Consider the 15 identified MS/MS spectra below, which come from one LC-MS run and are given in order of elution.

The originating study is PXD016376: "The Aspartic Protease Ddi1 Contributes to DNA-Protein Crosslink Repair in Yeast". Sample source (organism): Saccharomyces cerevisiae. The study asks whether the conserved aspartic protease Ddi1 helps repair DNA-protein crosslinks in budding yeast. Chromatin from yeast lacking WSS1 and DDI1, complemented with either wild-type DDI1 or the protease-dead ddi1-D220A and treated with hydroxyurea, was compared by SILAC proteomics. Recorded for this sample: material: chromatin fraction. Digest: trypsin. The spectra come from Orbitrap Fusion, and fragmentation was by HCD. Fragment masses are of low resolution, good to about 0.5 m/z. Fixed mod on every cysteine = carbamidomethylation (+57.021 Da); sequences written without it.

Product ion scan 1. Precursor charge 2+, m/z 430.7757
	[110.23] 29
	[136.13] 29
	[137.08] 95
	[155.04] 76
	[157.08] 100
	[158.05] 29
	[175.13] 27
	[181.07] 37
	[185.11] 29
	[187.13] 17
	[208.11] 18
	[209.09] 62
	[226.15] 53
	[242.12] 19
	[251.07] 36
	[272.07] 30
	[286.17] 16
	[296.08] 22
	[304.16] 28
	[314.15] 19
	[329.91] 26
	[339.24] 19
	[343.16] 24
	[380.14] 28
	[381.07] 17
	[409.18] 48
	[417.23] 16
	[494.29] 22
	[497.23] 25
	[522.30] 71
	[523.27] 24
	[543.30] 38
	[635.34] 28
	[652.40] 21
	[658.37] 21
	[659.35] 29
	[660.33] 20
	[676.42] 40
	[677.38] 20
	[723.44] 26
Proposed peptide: HASLILAK[+8.0142]
Assignment confidence: confident, 99%
Mods: a heavy SILAC label on K8
Error: -0.3 ppm
Intensity explained: 47%
Backbone bonds with an ion: 7 of 7
Taxon: Saccharomyces cerevisiae
Peak identities: 137.08 is y1-H2O | 155.04 is y1 | 522.30 is b5 | 209.09 is b2 | 226.15 is y2 | 409.18 is b4 | 181.07 is a2 | 635.34 is b6 | 723.44 is y7 | 523.27 is b5 M+1 | 494.29 is a5 | 296.08 is b3 | 652.40 is y6 | 339.24 is y3 | 208.11 is y2-H2O

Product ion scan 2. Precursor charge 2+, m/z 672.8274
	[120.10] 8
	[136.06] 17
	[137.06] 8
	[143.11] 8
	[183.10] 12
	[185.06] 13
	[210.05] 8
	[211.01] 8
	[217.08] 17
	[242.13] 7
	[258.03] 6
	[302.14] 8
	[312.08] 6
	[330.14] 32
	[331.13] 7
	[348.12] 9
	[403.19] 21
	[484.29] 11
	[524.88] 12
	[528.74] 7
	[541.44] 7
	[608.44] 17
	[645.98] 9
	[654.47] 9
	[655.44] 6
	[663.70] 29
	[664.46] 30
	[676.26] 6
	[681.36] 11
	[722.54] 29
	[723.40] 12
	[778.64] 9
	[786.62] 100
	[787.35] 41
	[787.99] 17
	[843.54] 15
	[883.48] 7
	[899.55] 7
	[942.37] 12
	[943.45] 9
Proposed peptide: ER[+10.0083]LMEASDAFR[+10.0083]
Assignment confidence: confident, 98%
Mods: a heavy SILAC label on R2 and a heavy SILAC label on R11
Error: -0.3 ppm
Intensity explained: 17%
Backbone bonds with an ion: 4 of 10
Taxon: Saccharomyces cerevisiae
Peak identities: 663.70 is p-H2O 2+ | 403.19 is y3 | 608.44 is y10 2+ | 185.06 is y1 | 942.37 is b8 | 120.10 is imm F | 676.26 is y6

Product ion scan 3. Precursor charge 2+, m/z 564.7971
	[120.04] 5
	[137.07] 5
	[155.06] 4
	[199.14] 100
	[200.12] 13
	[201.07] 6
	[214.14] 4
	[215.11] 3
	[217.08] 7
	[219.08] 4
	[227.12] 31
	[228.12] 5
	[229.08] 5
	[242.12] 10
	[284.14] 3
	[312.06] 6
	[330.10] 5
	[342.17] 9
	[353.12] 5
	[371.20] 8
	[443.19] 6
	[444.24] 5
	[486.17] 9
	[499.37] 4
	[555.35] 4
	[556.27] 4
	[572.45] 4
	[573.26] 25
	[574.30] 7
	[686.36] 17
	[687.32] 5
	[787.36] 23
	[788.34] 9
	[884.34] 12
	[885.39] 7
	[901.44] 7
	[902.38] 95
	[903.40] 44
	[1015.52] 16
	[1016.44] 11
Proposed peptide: LLDTLSDESK[+8.0142]
Assignment confidence: confident, 99%
Mods: a heavy SILAC label on K10
Error: -0.4 ppm
Intensity explained: 83%
Backbone bonds with an ion: 9 of 9
Taxon: Saccharomyces cerevisiae
Peak identities: 199.14 is a2 | 902.38 is y8 | 903.40 is y8 M+1 | 227.12 is b2 | 573.26 is y5 | 787.36 is y7 | 686.36 is y6 | 1015.52 is y9 | 884.34 is y8-H2O | 1016.44 is y9 M+1 | 242.12 is y2 | 342.17 is b3 | 788.34 is y7 M+1 | 486.17 is y4 | 371.20 is y3 | 574.30 is y5 M+1 | 443.19 is b4 | 353.12 is y3-H2O | 137.07 is y1-H2O | 687.32 is y6 M+1 | 155.06 is y1 | 555.35 is y5-H2O

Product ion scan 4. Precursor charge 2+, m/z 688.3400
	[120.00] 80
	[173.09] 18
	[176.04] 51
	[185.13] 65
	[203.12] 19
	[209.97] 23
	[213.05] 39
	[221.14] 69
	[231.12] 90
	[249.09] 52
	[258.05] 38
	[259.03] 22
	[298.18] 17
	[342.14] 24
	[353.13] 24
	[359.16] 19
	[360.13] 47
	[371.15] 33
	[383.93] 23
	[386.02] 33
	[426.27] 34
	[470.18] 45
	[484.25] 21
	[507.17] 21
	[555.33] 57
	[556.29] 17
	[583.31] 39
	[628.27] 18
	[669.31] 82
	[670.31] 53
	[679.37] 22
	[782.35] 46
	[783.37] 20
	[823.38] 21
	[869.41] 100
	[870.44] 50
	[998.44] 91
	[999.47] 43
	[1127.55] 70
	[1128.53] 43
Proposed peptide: FTEESINEQIR[+10.0083]
Assignment confidence: confident, 99%
Mods: a heavy SILAC label on R11
Error: -0.0 ppm
Intensity explained: 62%
Backbone bonds with an ion: 9 of 10
Taxon: Saccharomyces cerevisiae
Peak identities: 869.41 is y7 | 998.44 is y8 | 231.12 is b2-H2O | 669.31 is y5 | 1127.55 is y9 | 221.14 is a2 | 185.13 is y1 | 555.33 is y4 | 249.09 is b2 | 870.44 is y7 M+1 | 360.13 is b3-H2O | 782.35 is y6 | 1128.53 is y9 M+1 | 999.47 is y8 M+1 | 426.27 is y3 | 679.37 is p-H2O 2+ | 507.17 is b4 | 783.37 is y6 M+1 | 556.29 is y4 M+1 | 298.18 is y2

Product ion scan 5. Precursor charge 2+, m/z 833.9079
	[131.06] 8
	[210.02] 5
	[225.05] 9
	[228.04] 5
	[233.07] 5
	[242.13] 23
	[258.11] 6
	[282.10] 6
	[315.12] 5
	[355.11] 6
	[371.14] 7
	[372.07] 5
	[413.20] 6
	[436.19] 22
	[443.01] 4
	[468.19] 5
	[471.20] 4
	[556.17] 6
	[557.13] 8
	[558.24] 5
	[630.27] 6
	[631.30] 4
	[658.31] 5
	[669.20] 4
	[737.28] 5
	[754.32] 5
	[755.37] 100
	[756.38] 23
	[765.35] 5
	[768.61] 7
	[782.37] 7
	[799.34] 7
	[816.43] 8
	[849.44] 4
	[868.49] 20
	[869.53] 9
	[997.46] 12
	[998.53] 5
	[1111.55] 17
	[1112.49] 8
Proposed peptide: IQENANEIPTGSMPR[+10.0083]
Assignment confidence: confident, 99%
Mods: a heavy SILAC label on R15
Error: -0.4 ppm
Intensity explained: 69%
Backbone bonds with an ion: 10 of 14
Taxon: Saccharomyces cerevisiae
Peak identities: 755.37 is y7 | 756.38 is y7 M+1 | 242.13 is b2 | 868.49 is y8 | 1111.55 is y10 | 997.46 is y9 | 225.05 is b2-NH3 | 869.53 is y8 M+1 | 1112.49 is y10 M+1 | 557.13 is y5 | 371.14 is b3 | 782.37 is b7-NH3 | 799.34 is b7 | 282.10 is y2 | 413.20 is y3 | 658.31 is y6 | 737.28 is y7-H2O | 998.53 is y9 M+1 | 468.19 is b4-NH3

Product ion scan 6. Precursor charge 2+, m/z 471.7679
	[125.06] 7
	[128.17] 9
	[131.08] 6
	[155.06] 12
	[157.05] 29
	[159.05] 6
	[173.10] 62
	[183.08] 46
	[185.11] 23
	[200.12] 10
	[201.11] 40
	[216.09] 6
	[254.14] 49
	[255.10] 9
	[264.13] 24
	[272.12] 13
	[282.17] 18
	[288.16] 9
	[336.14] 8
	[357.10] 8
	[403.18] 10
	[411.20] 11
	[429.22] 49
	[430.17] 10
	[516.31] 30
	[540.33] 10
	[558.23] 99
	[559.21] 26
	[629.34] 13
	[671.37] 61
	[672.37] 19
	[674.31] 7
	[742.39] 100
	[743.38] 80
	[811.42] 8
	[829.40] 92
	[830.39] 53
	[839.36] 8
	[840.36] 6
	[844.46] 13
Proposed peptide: LSAIEFPR[+10.0083]
Assignment confidence: confident, 99%
Mods: a heavy SILAC label on R8
Error: +0.3 ppm
Intensity explained: 75%
Backbone bonds with an ion: 7 of 7
Taxon: Saccharomyces cerevisiae
Peak identities: 742.39 is y6 | 558.23 is y4 | 829.40 is y7 | 173.10 is a2 | 671.37 is y5 | 830.39 is y7 M+1 | 254.14 is b3-H2O | 429.22 is y3 | 183.08 is b2-H2O | 201.11 is b2 | 559.21 is y4 M+1 | 264.13 is y2-H2O | 185.11 is y1 | 672.37 is y5 M+1 | 282.17 is y2 | 272.12 is b3 | 411.20 is y3-H2O | 540.33 is y4-H2O | 430.17 is y3 M+1 | 811.42 is y7-H2O | 336.14 is y5 2+

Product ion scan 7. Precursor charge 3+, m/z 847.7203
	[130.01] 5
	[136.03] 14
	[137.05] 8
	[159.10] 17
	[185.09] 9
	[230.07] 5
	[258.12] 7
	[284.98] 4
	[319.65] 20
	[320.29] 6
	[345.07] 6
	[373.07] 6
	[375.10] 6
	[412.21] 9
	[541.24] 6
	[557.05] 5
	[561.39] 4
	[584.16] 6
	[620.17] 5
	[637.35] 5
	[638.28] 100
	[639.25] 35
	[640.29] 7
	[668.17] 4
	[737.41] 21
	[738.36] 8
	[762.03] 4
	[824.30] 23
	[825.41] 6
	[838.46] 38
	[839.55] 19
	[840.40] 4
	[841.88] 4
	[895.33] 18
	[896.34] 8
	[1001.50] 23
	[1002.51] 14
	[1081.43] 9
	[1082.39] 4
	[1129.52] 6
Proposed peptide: K[+8.0142]EDDGDGVAWDSEQYTVPEVQR[+10.0083]
Assignment confidence: confident, 99%
Mods: a heavy SILAC label on K1 and a heavy SILAC label on R22
Error: -1.2 ppm
Intensity explained: 82%
Backbone bonds with an ion: 12 of 21
Taxon: Saccharomyces cerevisiae
Peak identities: 638.28 is y5 | 838.46 is y7 | 639.25 is y5 M+1 | 824.30 is b8 | 1001.50 is y8 | 737.41 is y6 | 319.65 is y5 2+ | 839.55 is y7 M+1 | 895.33 is b9 | 159.10 is imm W | 1002.51 is y8 M+1 | 136.03 is imm Y | 412.21 is y3 | 1081.43 is b10 | 185.09 is y1 | 896.34 is b9 M+1 | 738.36 is y6 M+1 | 541.24 is y4 | 825.41 is b8 M+1 | 1129.52 is y9 | 841.88 is p-H2O 3+ | 1082.39 is b10 M+1 | 668.17 is b6

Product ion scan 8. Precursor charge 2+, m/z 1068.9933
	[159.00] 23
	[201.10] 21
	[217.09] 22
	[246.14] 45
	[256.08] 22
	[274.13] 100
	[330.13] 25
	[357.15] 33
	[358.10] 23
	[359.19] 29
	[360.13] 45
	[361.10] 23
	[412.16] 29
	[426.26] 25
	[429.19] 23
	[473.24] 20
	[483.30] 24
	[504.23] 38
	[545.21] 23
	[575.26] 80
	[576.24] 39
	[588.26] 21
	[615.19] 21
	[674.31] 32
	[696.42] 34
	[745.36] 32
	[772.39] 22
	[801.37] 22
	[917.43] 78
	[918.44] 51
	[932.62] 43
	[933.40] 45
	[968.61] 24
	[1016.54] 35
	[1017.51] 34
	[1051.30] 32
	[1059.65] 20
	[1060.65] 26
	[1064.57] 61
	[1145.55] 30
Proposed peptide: TGDLGGSN[+0.9840]STTEVGDAVAEEVK
Assignment confidence: probable, 90%
Mods: deamidation on N8
Error: +0.7 ppm
Intensity explained: 60%
Backbone bonds with an ion: 11 of 21
Taxon: Saccharomyces cerevisiae
Peak identities: 274.13 is b3 | 575.26 is y5 | 917.43 is y9 | 918.44 is y9 M+1 | 246.14 is y2 | 932.62 is y19 2+ | 576.24 is y5 M+1 | 504.23 is y4 | 1016.54 is y10 | 357.15 is y3-H2O | 674.31 is y6 | 745.36 is y7 | 1145.55 is y11 | 359.19 is a4 | 426.26 is b5-H2O | 483.30 is b6-H2O | 159.00 is b2 | 772.39 is b9-H2O | 256.08 is b3-H2O | 588.26 is b7 | 473.24 is a6

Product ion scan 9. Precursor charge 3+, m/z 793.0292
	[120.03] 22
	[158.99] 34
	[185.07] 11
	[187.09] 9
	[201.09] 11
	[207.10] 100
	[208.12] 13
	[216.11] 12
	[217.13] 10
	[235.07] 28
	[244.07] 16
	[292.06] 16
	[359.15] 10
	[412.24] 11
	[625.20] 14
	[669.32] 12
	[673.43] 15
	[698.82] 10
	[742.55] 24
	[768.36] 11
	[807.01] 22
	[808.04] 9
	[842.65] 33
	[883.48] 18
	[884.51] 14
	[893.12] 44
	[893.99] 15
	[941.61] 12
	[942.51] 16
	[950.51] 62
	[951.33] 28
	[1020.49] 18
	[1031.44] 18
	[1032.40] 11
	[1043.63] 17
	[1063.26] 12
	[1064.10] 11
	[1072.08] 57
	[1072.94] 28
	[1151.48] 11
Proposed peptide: SFGWDTAESFTQHDVQELNR[+10.0083]
Assignment confidence: confident, 99%
Mods: a heavy SILAC label on R20
Error: +0.5 ppm
Intensity explained: 70%
Backbone bonds with an ion: 15 of 19
Taxon: Saccharomyces cerevisiae
Peak identities: 207.10 is a2 | 950.51 is y16 2+ | 1072.08 is y18 2+ | 893.12 is y15 2+ | 158.99 is imm W | 842.65 is y14 2+ | 235.07 is b2 | 742.55 is y12 2+ | 807.01 is y13 2+ | 120.03 is imm F | 1020.49 is y8 | 1031.44 is b18-NH3 2+ or b18-H2O 2+ | 883.48 is y7 | 1043.63 is y17 2+ | 292.06 is b3 | 625.20 is y10 2+ | 669.32 is y5 | 941.61 is y16-H2O 2+ | 185.07 is y1 | 412.24 is y3 | 768.36 is y6 | 698.82 is y11 2+

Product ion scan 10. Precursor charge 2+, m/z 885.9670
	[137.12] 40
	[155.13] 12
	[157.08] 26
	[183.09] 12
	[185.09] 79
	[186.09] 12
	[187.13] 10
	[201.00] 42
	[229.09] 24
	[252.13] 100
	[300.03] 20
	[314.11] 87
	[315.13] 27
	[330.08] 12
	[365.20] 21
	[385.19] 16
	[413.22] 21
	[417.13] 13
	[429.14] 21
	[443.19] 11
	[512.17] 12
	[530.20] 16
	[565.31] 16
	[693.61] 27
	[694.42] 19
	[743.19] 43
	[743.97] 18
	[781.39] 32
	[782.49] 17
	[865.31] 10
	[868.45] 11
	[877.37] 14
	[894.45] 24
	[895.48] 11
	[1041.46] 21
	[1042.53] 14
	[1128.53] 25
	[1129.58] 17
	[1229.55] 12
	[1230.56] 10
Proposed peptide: IAEVETSFLSEAEIPK[+8.0142]
Assignment confidence: confident, 99%
Mods: a heavy SILAC label on K16
Error: +0.9 ppm
Intensity explained: 62%
Backbone bonds with an ion: 12 of 15
Taxon: Saccharomyces cerevisiae
Peak identities: 252.13 is y2 | 314.11 is b3 | 185.09 is b2 | 137.12 is y1-H2O | 781.39 is y7 | 157.08 is a2 | 1128.53 is y10 | 894.45 is y8 | 413.22 is b4 | 1041.46 is y9 | 365.20 is y3 | 1129.58 is y10 M+1 | 782.49 is y7 M+1 | 565.31 is y5 | 385.19 is a4 | 1042.53 is y9 M+1 | 155.13 is y1 | 1229.55 is y11 | 895.48 is y8 M+1 | 1230.56 is y11 M+1

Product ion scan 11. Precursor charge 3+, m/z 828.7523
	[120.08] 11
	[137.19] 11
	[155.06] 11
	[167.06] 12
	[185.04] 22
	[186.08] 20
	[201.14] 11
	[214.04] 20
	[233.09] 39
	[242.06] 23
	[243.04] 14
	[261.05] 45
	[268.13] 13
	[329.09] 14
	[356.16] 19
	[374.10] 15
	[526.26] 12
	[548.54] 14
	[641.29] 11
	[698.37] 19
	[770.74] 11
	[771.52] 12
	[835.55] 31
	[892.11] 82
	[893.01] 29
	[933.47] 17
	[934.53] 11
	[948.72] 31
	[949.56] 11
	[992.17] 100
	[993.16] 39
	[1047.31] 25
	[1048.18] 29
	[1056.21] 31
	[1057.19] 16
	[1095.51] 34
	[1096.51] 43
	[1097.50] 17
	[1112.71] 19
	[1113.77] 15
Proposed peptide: EMLQSIIEDESIYGK[+8.0142]VDEELK[+8.0142]
Assignment confidence: confident, 99%
Mods: a heavy SILAC label on K15 and a heavy SILAC label on K21
Error: +1.1 ppm
Intensity explained: 59%
Backbone bonds with an ion: 13 of 20
Taxon: Saccharomyces cerevisiae
Peak identities: 992.17 is y17 2+ | 892.11 is y15 2+ | 261.05 is b2 | 1096.51 is y9 | 233.09 is a2 | 835.55 is y14 2+ | 948.72 is y16 2+ | 1056.21 is y18 2+ | 1112.71 is y19 2+ | 356.16 is b3-H2O | 1097.50 is y9 M+1 | 933.47 is y8 | 374.10 is b3 | 268.13 is y2 | 526.26 is y4 | 155.06 is y1 | 770.74 is y13 2+ | 641.29 is y5 | 934.53 is y8 M+1 | 137.19 is y1-H2O

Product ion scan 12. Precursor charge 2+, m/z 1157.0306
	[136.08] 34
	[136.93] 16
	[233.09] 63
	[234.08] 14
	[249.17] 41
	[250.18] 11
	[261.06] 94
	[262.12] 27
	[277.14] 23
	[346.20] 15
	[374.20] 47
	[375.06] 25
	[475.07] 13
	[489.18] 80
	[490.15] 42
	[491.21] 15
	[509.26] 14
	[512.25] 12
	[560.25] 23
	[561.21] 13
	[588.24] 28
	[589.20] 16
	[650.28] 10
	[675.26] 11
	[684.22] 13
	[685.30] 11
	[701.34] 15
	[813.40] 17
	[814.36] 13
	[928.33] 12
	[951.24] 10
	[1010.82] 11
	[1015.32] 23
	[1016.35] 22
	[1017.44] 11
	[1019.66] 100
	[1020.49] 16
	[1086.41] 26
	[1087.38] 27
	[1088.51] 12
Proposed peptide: YLPYIDVSEFASDEGDEEVK[+8.0142]
Assignment confidence: confident, 99%
Mods: a heavy SILAC label on K20
Error: +0.1 ppm
Intensity explained: 25%
Backbone bonds with an ion: 9 of 19
Taxon: Saccharomyces cerevisiae
Peak identities: 374.20 is b3 | 249.17 is a2 | 1086.41 is y10 | 1015.32 is y9 | 277.14 is b2 | 813.40 is y7 | 346.20 is a3 | 509.26 is a4 | 684.22 is y6 | 928.33 is y8 | 512.25 is y4 | 650.28 is b5

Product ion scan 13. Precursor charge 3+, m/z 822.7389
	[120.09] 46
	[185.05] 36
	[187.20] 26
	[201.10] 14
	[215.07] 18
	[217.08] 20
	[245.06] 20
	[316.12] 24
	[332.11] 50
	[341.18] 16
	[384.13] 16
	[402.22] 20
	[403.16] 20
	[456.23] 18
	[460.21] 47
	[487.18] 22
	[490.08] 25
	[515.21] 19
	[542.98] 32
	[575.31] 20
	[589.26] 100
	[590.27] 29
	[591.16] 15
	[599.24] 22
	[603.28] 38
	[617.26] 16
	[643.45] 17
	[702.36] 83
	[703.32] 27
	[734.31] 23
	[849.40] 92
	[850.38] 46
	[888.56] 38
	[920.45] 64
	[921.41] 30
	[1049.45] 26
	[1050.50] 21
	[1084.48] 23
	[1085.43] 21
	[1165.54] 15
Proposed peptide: ISNSIQTDAATLSDEAFIEQFR[+10.0083]
Assignment confidence: confident, 99%
Mods: a heavy SILAC label on R22
Error: -0.0 ppm
Intensity explained: 68%
Backbone bonds with an ion: 11 of 21
Taxon: Saccharomyces cerevisiae
Peak identities: 589.26 is y4 | 849.40 is y6 | 702.36 is y5 | 920.45 is y7 | 332.11 is y2 | 460.21 is y3 | 120.09 is imm F | 850.38 is y6 M+1 | 185.05 is y1 | 542.98 is b11-H2O 2+ | 921.41 is y7 M+1 | 590.27 is y4 M+1 | 703.32 is y5 M+1 | 1049.45 is y8 | 1084.48 is b11-H2O | 599.24 is b12-H2O 2+ | 1050.50 is y8 M+1 | 402.22 is b4 | 515.21 is b5 | 643.45 is b6 or b13-NH3 2+ | 384.13 is b4-H2O | 201.10 is b2

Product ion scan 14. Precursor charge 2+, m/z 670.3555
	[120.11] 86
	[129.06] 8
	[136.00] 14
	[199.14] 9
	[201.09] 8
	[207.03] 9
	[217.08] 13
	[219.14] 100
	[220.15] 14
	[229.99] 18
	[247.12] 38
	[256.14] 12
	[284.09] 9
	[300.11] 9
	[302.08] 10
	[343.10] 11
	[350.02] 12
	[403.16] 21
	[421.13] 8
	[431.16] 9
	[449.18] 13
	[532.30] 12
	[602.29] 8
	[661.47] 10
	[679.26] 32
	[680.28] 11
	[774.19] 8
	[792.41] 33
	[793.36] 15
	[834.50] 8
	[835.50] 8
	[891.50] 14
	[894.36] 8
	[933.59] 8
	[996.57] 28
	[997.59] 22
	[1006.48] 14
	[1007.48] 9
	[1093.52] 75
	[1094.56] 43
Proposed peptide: VFSDVLFEFTK[+8.0142]
Assignment confidence: confident, 99%
Mods: a heavy SILAC label on K11
Error: +1.0 ppm
Intensity explained: 68%
Backbone bonds with an ion: 8 of 10
Taxon: Saccharomyces cerevisiae
Peak identities: 219.14 is a2 | 120.11 is imm F | 1093.52 is y9 | 1094.56 is y9 M+1 | 247.12 is b2 | 792.41 is y6 | 679.26 is y5 | 403.16 is y3 | 793.36 is y6 M+1 | 1006.48 is y8 | 891.50 is y7 | 449.18 is b4 | 532.30 is y4 | 256.14 is y2 | 680.28 is y5 M+1 | 1007.48 is y8 M+1 | 431.16 is b4-H2O | 421.13 is a4

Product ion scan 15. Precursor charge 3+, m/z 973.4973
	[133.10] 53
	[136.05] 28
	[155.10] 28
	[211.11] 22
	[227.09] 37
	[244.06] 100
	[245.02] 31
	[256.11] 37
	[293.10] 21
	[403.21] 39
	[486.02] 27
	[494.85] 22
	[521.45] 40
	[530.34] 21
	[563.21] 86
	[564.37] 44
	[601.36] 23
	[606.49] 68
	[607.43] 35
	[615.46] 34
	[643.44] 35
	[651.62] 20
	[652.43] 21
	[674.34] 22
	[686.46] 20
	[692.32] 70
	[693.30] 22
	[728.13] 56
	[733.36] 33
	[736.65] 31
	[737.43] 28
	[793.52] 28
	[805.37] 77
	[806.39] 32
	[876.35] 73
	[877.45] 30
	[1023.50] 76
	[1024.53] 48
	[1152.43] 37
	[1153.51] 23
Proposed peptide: DQPLIR[+10.0083]PINSSASTLYEFALECFTK[+8.0142]
Assignment confidence: confident, 99%
Mods: a heavy SILAC label on R6 and a heavy SILAC label on K25
Error: +1.7 ppm
Intensity explained: 59%
Backbone bonds with an ion: 12 of 24
Taxon: Saccharomyces cerevisiae
Peak identities: 244.06 is b2 | 563.21 is y4 | 805.37 is y6 | 1023.50 is y8 | 876.35 is y7 | 692.32 is y5 | 1024.53 is y8 M+1 | 403.21 is y3 | 256.11 is y2 | 1152.43 is y9 | 733.36 is b6 | 806.39 is y6 M+1 | 877.45 is y7 M+1 | 155.10 is y1 | 793.52 is b15-H2O 2+ | 136.05 is imm Y | 1153.51 is y9 M+1 | 693.30 is y5 M+1 | 674.34 is y5-H2O | 686.46 is b13-H2O 2+ | 651.62 is b12 2+